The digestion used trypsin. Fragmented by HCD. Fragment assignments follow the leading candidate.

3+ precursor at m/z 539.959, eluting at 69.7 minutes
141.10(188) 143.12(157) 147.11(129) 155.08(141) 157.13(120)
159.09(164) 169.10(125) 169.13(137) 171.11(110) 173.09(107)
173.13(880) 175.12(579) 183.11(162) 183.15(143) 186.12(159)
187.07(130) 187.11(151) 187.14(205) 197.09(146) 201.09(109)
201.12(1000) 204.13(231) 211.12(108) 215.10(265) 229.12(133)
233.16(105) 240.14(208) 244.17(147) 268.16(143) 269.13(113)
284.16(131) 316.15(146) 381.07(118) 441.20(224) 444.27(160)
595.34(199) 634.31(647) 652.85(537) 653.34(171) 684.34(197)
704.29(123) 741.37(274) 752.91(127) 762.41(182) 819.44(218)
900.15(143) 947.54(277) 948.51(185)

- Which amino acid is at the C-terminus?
  Lysine, i.e. K.

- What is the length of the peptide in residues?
  Residue count: 15.

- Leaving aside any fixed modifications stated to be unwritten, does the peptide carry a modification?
  Yes. On the peptide: acetylation on the N-terminus.

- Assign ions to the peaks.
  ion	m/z
y1 +K	147.11
y2 +G	204.13
y8	819.44
y9 +K	947.54
y11++ +LE	595.34
y12++ +D	652.85
y14++ +TV	752.91
b2 +(+42.01)-AT	215.10
y2-H2O	186.12
b2-H2O	197.09
a2	187.11
int TVD	316.15

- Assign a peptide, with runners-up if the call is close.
  (+42.01)-ATVDLEKLRMSGAGK
Confidence: 0.99
Other candidates: none close

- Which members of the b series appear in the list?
  b2.